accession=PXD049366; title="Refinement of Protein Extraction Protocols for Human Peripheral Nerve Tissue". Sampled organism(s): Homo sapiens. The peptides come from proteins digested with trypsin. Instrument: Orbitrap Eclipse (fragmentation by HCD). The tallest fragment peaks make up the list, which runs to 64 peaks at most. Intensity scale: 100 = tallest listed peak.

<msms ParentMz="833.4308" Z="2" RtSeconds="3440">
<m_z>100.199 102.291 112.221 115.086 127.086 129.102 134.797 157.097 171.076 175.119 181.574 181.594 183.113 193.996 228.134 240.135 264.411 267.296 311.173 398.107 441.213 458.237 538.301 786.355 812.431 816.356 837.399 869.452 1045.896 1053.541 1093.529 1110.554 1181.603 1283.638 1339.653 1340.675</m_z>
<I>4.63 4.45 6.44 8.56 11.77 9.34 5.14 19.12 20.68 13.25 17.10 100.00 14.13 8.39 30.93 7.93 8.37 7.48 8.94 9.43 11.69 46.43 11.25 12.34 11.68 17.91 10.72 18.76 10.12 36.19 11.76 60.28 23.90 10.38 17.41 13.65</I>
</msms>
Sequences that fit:
- VGAVGTAGPSGPSGLPGER - confident, 99%
Calculated monoisotopic mass: 1664.8482 Da | Share of listed intensity explained: 50% | Bonds covered: 10 of 18 | Protein match: Collagen alpha-2(I) chain (COL1A2, P08123) | Neutral mass: 1664.847 Da
What each peak is:
a2 129.102
b2 157.097
y1 175.119
b3 228.134
y4-NH3 441.213
y4 458.237
b7-H2O 538.301
y8 812.431
y9 869.452
y11 1053.541
y12-NH3 1093.529
y12 1110.554
y13 1181.603
y15 1339.653